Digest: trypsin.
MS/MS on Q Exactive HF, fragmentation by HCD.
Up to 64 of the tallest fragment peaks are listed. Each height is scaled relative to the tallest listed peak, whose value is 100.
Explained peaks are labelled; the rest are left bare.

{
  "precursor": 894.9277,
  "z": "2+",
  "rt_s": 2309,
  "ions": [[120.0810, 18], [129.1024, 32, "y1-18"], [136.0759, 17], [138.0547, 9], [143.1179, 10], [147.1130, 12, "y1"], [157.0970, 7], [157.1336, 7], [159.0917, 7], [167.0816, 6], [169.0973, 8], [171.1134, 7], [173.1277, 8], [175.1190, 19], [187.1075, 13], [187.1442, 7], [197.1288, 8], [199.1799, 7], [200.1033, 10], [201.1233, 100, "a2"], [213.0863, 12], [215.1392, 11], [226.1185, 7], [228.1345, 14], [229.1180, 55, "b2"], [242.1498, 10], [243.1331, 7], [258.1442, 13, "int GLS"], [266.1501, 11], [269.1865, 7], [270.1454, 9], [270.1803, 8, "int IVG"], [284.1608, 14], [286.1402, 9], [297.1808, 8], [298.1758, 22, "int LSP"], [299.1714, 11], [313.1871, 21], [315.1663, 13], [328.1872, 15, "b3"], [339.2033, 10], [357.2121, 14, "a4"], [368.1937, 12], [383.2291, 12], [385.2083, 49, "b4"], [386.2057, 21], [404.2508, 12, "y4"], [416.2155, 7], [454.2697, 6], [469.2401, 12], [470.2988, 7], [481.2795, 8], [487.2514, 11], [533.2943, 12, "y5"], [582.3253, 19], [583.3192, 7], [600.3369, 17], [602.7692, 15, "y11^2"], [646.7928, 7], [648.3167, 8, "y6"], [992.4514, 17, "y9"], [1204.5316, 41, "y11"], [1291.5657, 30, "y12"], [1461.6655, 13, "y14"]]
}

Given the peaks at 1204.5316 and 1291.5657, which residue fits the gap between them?
Measured gap 87.0341 versus residue mass 87.0320: a match to serine (S).

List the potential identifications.
DIVGLSPDSQEDESGIK (99%)

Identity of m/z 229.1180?
m/z 229.1180 = b2; the first 2 residues (DI), charge 1+.